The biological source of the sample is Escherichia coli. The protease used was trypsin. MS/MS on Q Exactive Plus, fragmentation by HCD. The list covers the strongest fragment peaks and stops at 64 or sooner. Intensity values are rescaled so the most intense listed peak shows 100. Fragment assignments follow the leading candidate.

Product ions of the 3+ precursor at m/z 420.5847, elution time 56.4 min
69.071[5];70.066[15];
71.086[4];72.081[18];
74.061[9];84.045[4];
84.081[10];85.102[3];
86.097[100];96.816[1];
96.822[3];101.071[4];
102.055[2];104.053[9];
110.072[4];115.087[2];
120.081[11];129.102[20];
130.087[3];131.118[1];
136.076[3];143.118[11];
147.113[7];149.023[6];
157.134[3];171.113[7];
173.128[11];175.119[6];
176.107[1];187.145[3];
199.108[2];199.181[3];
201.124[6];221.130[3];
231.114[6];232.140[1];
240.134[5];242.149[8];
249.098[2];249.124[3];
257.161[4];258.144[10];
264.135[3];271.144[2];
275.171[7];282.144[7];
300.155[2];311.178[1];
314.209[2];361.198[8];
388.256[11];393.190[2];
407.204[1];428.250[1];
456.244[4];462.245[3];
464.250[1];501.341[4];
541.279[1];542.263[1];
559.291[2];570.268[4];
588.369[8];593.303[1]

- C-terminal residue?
  K, lysine.

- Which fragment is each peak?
  70.07 [imm P] | 74.06 [y1++] | 84.05 [imm Q-NH3] | 84.08 [imm K-NH3] | 86.10 [imm L/I] | 101.07 [imm Q] | 104.05 [imm M] | 129.10 [y1-H2O] | 130.09 [y1-NH3] | 147.11 [y1] | 171.11 [internal PT-CO] | 173.13 [internal IS-CO] | 199.11 [internal PT] | 201.12 [internal IS] | 242.15 [internal LQ] | 257.16 [y2-H2O] | 258.14 [y2-NH3] | 271.14 [b5-H2O++] | 275.17 [y2] | 282.14 [internal PTT-H2O] | 300.16 [internal PTT] | 314.21 [internal ISL] | 388.26 [y3] | 428.25 [internal KPTT] | 501.34 [y4] | 541.28 [b5-H2O] | 542.26 [b5-NH3] | 559.29 [b5] | 588.37 [y5]

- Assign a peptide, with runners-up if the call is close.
  MKPTTISLLQK
Confidence in the match: 0.99